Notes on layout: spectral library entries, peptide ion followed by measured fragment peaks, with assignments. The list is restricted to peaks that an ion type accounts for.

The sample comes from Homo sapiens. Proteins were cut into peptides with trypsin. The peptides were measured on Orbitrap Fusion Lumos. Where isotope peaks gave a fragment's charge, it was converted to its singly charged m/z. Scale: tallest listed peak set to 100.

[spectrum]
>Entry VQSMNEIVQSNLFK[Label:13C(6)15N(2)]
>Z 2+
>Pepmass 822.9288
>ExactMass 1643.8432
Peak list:
> 120.08 7 = immonium F
> 137.12 4 = y1-H2O
> 155.13 7 = y1
> 200.14 2 = a2
> 211.11 10 = b2-NH3
> 228.13 30 = b2
> 233.17 6 = internal LF-CO
> 261.16 5 = internal LF
> 297.16 6 = b3-H2O
> 302.20 6 = y2
> 315.17 13 = b3
> 415.28 3 = y3
> 462.16 5 = internal SMNE
> 529.32 9 = y4
> 543.22 7 = b5-NH3
> 616.35 16 = y5
> 672.27 5 = b6-NH3
> 727.39 5 = y6-NH3
> 744.41 23 = y6
> 764.88 3 = y13-NH3++
> 785.35 3 = b7-NH3
> 843.48 41 = y7
> 956.57 30 = y8
> 1011.49 11 = b9-H2O
> 1085.61 13 = y9
> 1098.52 55 = b10-H2O
> 1116.54 3 = b10
> 1199.65 29 = y10
> 1330.70 20 = y11
> 1400.70 6 = y12-NH3
> 1417.72 100 = y12
Posterior probability: 99%